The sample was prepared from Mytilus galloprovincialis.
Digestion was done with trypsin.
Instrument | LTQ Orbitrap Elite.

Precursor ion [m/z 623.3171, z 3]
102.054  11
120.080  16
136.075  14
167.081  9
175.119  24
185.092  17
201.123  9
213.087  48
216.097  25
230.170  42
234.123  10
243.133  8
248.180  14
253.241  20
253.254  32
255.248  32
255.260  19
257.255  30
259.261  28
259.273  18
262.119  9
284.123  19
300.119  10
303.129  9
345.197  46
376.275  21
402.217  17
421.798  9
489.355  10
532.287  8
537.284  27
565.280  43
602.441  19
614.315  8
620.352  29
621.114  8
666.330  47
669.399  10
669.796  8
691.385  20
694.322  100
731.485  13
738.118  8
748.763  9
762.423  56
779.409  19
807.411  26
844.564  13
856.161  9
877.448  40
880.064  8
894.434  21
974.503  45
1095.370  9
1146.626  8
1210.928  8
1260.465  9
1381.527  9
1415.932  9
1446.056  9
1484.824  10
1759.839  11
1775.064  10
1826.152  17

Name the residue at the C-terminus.
The residue is arginine (R).

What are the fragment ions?
102.054 E immonium; 120.080 F immonium; 136.075 Y immonium; 167.081 int SP-H2O; 175.119 y(1); 185.092 int SP; 201.123 int LS; 213.087 int PD; 230.170 tag ion; 234.123 int NF-CO; 243.133 int EL; 262.119 int NF; 284.123 int PDA; 300.119 int SPD; 345.197 b(1); 402.217 b(2); 532.287 y(4)-NH3; 537.284 a(3); 565.280 b(3); 620.352 y(5); 666.330 a(4); 691.385 y(6); 694.322 b(4); 762.423 y(7); 779.409 a(5); 807.411 b(5); 877.448 y(8); 894.434 b(6); 974.503 y(9)

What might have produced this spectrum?
(+229.16)-N(+0.98)GYELSPDAAANFIR - 0.99

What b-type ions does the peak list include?
b1, b2, b3, b4, b5 and b6.

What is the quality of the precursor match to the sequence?
The error is -1.1 ppm relative to the theoretical m/z of 623.3178.